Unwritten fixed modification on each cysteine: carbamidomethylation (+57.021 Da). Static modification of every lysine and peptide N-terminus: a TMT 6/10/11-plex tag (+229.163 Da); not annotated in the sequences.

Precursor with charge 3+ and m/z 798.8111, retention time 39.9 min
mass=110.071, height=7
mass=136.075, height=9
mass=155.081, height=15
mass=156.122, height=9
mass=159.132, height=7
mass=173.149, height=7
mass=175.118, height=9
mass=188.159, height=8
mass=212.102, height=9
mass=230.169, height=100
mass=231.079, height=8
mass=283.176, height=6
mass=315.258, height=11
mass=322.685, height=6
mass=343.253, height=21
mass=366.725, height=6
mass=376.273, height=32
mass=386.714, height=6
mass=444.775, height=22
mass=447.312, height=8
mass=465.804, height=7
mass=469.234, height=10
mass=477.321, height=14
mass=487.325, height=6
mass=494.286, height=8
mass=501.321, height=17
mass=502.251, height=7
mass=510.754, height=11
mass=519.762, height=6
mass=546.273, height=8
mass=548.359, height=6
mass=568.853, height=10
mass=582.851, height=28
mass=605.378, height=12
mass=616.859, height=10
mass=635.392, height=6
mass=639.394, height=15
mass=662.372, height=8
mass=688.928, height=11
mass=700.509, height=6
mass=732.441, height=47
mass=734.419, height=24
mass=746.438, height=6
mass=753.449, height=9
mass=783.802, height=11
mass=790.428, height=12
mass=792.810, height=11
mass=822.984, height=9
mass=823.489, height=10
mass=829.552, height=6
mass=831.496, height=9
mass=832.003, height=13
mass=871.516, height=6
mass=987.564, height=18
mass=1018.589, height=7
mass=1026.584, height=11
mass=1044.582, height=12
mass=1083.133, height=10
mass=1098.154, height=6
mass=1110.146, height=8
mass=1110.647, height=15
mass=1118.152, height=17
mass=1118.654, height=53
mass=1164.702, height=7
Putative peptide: LKETAYIVER[Deamidated]PSTAK
Estimated confidence: toss-up
Also possible: LKETAYIVERPSTAK picked at isotope +1 [long shot]
The extra dalton could be deamidation or an isotope peak.
Protein match: Bcl-2-associated transcription factor 1 (Bclaf1, Q8K019)
Ions assigned for the first candidate: 136.075: immonium Y | 230.169: cleaved tag | 315.258: a1 | 343.253: b1 | 366.725: y5^2 | 376.273: y1 | 447.312: y2 | 465.804: b4^2 | 501.321: b5^2 | 548.359: y3 | 582.851: b6^2 | 635.392: y4 | 639.394: b7^2 | 688.928: b8^2 | 700.509: b2 | 732.441: y5 | 753.449: b9^2 | 792.810: parent-18^3 | 822.984: b10-18^2 | 823.489: b10-18^2+i | 829.552: b3 | 871.516: y6-18 | 1026.584: y14^2 | 1164.702: b6

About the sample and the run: Sampled organism(s): Mus musculus. The sample: material: CD4+ T cell blasts; extract: streptavidin affinity purification; mixed: p110δ-AviTag vs control pull-down, unstimulated vs TCR-stimulated. Peptides were generated by digestion with trypsin. Acquisition details: instrument Q Exactive Plus, fragmentation HCD.